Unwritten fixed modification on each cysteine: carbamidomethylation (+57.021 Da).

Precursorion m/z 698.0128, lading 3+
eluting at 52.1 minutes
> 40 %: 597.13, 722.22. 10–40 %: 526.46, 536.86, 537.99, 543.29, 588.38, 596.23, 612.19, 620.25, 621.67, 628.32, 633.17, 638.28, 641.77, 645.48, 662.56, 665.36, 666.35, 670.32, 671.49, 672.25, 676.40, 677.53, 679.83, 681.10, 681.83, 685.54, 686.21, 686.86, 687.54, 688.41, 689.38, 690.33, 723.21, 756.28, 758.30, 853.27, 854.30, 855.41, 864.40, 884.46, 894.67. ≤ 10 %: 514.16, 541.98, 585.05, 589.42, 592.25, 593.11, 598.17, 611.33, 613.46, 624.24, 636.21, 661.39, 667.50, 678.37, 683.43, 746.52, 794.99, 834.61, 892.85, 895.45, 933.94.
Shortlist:
1) VKPSNAAELESLMGPEEYK: 90%
Modifications: none
Molecular formula: C91H146N22O32S
Explained intensity: 24%
Backbone bonds with an ion: 5 of 18
Precursor neutral mass: 2091.017 Da
Annotation: 597.13 -> b6 | 598.17 -> b6 13C | 620.25 -> b12++ | 665.36 -> y5 | 722.22 -> y6 | 723.21 -> y6 13C | 853.27 -> y7 | 884.46 -> y16++

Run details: Enzymatic digestion was performed using trypsin. Frag. method: CID. Fragment tolerance: 0.5 m/z.